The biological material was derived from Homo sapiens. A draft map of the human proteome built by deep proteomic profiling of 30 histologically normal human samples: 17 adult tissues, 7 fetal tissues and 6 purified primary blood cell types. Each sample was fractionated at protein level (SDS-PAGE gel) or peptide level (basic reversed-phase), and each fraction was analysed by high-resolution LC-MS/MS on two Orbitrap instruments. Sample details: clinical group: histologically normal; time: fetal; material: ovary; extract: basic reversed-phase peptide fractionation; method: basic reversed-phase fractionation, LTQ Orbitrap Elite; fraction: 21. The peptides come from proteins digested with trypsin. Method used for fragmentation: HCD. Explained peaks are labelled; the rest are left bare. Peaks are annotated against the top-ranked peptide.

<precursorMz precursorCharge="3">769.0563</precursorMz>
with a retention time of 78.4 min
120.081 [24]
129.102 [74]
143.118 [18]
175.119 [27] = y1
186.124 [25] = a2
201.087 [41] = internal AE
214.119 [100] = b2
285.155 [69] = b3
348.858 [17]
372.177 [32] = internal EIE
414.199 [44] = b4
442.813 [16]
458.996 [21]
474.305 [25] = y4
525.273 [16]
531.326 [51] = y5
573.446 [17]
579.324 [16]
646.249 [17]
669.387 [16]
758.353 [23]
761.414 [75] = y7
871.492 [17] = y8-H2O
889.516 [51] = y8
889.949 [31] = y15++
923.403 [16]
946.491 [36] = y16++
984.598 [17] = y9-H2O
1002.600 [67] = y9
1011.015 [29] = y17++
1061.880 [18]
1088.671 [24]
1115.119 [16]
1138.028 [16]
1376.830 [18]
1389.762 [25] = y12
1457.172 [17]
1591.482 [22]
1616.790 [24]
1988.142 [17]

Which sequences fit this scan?
[Carbamyl]-AVAEIEEMC[Carbamidomethyl]NILKTEGVTVR (99%)

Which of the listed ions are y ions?
y1, y4, y5, y7, y8, y9, y12, y15, y16 and y17.

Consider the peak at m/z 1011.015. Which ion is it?
m/z 1011.015 corresponds to y17++, i.e. the last 17 residues (EIEEMCNILKTEGVTVR), charge 2+.

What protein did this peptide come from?
Glycine amidinotransferase, mitochondrial (GATM, P50440), residues 123 to 142.